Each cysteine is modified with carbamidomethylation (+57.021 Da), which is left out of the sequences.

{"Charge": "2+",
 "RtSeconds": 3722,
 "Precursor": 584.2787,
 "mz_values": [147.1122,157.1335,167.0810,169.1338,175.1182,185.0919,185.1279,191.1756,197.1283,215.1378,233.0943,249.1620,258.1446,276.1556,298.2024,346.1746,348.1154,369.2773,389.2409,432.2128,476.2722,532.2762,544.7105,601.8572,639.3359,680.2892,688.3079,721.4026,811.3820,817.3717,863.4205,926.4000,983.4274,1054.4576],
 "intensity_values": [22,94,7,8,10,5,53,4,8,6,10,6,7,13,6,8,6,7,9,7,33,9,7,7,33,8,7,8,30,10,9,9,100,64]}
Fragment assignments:
m/z 147.1122: y1
m/z 276.1556: y2
m/z 389.2409: y3
m/z 476.2722: y4
m/z 639.3359: y5
m/z 811.3820: y7
m/z 926.4000: y8
m/z 983.4274: y9
m/z 1054.4576: y10
m/z 185.1279: b2
m/z 258.1446: y2-H2O
m/z 157.1335: a2
Top hit: IAGDGDYSIEK
Chance of being right: 0.99
PTMs: none
Chemical formula: C50H78N12O20
Calculated monoisotopic mass: 1166.5455 Da
Precursor error: -2.3 ppm
Intensity explained: 74%
Cleavages seen: 9 of 10
Source protein: Probable chemoreceptor glutamine deamidase CheD (cheD, Q6MJE9)
Residues: 141-151
Organism: Bdellovibrio bacteriovorus
Order not fixed by the main ion series: G5-D6

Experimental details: Experimental condition: organism: Bdellovibrio bacteriovorus; material: cells; extract: whole cell extract; method: Q Exactive, HCD, 120 min gradient. Proteins were proteolysed with trypsin. MS/MS fragmentation: HCD.